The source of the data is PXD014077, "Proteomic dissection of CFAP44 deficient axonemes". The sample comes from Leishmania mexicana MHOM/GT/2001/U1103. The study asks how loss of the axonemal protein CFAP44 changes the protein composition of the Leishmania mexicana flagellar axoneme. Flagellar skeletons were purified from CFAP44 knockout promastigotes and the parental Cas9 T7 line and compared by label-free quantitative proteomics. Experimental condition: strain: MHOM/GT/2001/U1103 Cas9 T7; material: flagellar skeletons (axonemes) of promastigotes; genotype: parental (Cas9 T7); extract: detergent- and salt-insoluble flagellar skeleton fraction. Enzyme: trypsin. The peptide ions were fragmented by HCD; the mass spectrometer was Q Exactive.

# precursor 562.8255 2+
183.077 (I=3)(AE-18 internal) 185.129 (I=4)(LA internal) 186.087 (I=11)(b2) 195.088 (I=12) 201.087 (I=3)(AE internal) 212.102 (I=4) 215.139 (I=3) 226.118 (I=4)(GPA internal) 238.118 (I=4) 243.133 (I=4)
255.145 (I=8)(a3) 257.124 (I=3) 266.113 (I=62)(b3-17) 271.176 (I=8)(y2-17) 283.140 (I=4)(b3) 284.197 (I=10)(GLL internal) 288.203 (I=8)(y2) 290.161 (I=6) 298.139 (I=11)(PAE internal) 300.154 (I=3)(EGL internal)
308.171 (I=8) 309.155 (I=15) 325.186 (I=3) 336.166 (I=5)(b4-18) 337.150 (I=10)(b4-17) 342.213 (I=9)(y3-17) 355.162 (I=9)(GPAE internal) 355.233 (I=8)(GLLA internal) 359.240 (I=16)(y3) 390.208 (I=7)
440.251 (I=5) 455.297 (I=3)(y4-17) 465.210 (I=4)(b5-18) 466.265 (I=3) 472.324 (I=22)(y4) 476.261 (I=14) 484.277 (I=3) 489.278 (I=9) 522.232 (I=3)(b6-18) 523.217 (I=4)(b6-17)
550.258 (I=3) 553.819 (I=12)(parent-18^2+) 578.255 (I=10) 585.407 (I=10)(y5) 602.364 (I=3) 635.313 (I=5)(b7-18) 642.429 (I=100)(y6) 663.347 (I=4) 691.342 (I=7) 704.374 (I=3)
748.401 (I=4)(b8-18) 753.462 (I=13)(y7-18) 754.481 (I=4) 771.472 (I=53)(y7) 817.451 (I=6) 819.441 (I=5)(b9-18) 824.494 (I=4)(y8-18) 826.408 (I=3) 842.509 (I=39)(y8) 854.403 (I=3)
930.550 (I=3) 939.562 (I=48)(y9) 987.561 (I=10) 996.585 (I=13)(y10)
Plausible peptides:
* QGPAEGLLAIR, 0.99
Modifications: none
Chemical formula: C49H85N15O15
Theoretical neutral mass: 1123.6350 Da
Mass error: +1.3 ppm
Explained intensity: 77%
Backbone bonds with an ion: 9 of 10
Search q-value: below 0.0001
Stretches of unproven order: I10-R11